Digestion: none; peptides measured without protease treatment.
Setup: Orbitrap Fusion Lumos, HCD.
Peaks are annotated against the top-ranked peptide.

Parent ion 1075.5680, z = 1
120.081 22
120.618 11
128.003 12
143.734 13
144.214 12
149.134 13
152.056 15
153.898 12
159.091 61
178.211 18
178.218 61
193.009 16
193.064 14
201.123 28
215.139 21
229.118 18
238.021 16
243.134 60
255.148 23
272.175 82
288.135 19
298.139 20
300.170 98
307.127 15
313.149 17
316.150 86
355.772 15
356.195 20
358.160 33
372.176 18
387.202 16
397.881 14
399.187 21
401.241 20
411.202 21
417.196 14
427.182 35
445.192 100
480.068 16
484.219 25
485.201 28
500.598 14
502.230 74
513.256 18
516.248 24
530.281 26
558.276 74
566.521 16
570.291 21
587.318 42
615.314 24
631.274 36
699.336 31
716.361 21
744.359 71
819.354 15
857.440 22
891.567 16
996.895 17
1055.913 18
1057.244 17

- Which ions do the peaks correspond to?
  159.091 Imm-W, 201.123 y2-H2O, 272.175 a2, 298.139 int LSD-H2O, 300.170 b2, 316.150 int LSD, 358.160 int DLE, 387.202 b3, 445.192 int SDLE, 484.219 b4-H2O, 502.230 b4, 587.318 a5, 615.314 b5, 716.361 a6, 744.359 b6, 857.440 b7

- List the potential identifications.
  WLSDLEITV, probability 99%

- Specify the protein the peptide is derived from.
  Kelch-like protein 11 (KLHL11, Q9NVR0), residues 252 to 260.

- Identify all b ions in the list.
  b2, b3, b4, b5, b6 and b7.